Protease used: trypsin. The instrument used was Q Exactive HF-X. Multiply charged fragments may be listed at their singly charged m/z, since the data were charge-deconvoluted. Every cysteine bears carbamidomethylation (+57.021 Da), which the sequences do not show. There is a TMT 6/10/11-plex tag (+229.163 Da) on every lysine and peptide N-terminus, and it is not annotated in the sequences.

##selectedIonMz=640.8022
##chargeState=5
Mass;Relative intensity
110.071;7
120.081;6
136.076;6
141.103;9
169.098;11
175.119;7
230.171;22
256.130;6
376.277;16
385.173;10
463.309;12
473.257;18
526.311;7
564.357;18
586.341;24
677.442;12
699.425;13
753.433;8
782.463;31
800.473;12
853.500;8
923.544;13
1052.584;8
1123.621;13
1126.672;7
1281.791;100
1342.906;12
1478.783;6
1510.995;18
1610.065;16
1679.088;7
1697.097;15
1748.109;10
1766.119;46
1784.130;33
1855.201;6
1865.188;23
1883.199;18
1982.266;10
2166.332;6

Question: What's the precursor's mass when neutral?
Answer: Computed: 3198.975 Da. Method: (m/z − 1.00728) × 5.

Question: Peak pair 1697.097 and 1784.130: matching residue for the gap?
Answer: Taking the difference yields 87.033, in agreement with serine (S), residue mass 87.032.

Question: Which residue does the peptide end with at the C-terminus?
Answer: Lysine (K)

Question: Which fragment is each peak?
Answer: [(376.277, "y1 +K"), (463.309, "y2 +S"), (564.357, "y3 +T"), (677.442, "y4 +L"), (1342.906, "b6"), (1510.995, "b8 +PA"), (1610.065, "b9 +V"), (1697.097, "b10 +S"), (1784.130, "b11 +S"), (1883.199, "b12 +V"), (1982.266, "b13 +V"), (1679.088, "b10-H2O"), (1766.119, "b11-H2O"), (1865.188, "b12-H2O"), (2166.332, "b15-NH3"), (1855.201, "a12"), (141.103, "int PA-CO"), (169.098, "int PA"), (230.171, "cleaved tag")]

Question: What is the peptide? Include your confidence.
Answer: KVAKVEPAVSSVVNSIQVLTSK
Reliability: 0.99

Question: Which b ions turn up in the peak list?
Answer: b6, b8, b9, b10, b11, b12 and b13.